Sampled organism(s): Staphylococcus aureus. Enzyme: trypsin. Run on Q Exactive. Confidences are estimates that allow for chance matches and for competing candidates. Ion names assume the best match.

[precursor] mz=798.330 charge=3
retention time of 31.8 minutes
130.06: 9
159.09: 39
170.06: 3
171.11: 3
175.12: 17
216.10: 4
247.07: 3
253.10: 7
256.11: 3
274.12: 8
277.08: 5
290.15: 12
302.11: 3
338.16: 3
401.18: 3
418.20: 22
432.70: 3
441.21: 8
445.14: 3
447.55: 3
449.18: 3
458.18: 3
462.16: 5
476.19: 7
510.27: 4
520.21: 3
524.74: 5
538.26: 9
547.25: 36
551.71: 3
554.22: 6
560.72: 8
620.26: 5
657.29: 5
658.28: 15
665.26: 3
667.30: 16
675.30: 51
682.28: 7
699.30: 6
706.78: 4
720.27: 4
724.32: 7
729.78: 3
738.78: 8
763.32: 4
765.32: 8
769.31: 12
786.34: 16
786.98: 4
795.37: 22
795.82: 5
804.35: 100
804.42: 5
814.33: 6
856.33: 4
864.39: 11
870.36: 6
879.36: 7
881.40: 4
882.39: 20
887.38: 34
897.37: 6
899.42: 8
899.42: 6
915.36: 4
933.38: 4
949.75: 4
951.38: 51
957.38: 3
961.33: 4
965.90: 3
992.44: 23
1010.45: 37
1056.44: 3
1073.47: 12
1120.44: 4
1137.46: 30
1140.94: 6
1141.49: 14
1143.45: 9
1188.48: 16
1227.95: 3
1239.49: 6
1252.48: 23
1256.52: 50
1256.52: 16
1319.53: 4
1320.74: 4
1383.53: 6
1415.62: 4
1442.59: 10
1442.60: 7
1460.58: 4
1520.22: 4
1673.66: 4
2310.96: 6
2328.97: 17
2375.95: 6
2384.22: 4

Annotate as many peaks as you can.
159.09: imm W | 171.11: b2 | 175.12: y1 | 216.10: internal SQ | 247.07: internal MD | 274.12: internal DW-CO | 277.08: internal M[+15.9949]E | 290.15: y2 | 302.11: internal DW | 338.16: y5++ | 401.18: y3-NH3 | 418.20: y3 | 432.70: b9-H2O++ | 462.16: internal SQMD | 476.19: y7++ | 510.27: a5 | 538.26: b5 | 547.25: y4 | 560.72: y8-NH3++ | 657.29: y5-H2O | 658.28: y5-NH3 | 667.30: b6 | 675.30: y5 | 724.32: b7 | 786.34: y6-H2O | 795.37: b8 | 804.35: y6 | 864.39: b9-H2O | 882.39: b9 | 887.38: y7-CH4SO | 915.36: b16-NH3++ | 933.38: y7-H2O | 951.38: y7 | 992.44: b10-H2O | 1010.45: b10 | 1073.47: y8-CH4SO | 1120.44: y8-NH3 | 1137.46: y8 | 1141.49: b11 | 1239.49: b12-NH3 | 1252.48: y9 | 1256.52: b12 | 1319.53: y10-CH4SO | 1383.53: y10 | 1442.60: b13

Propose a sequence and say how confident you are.
IGETHEGASQMDWM[+15.9949]EQEQDR [99%]

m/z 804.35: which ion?
Assignment for m/z 804.35: y6, i.e. the last 6 residues (EQEQDR), charge 1+.

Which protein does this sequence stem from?
Elongation factor G (fusA, P68790), residues 40 to 59; the same sequence is also encoded elsewhere (other genes: 1).

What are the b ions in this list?
b2, b5, b6, b7, b8, b9, b10, b11, b12 and b13.

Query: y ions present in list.
y1, y2, y3, y4, y5, y6, y7, y8, y9 and y10.